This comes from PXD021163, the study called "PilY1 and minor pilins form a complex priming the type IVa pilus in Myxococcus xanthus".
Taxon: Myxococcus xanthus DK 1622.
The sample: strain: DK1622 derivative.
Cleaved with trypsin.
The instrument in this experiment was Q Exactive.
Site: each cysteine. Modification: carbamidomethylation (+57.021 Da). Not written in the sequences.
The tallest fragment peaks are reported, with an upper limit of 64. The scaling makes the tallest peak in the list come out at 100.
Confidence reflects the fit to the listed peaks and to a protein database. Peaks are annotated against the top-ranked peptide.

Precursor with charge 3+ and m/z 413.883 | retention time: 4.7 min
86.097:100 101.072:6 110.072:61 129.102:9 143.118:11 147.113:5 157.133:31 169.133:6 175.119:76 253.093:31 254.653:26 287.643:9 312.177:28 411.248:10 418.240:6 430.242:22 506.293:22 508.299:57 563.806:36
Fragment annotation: 175.119 (y1+); 312.177 (y2+); 411.248 (y3+); 508.299 (y4+); 254.653 (y4++); 287.643 (b5++); 157.133 (a2+); 253.093 (internal-HD); 86.097 (imm(L/I)); 110.072 (imm(H))
Likeliest peptide: ALHDHGTPVHR (near certain)
Modifications: none
Share of listed intensity explained: 78%
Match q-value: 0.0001
Protein match: histidine kinase (MXAN_4053, Q1D542)
Organism: Myxococcus xanthus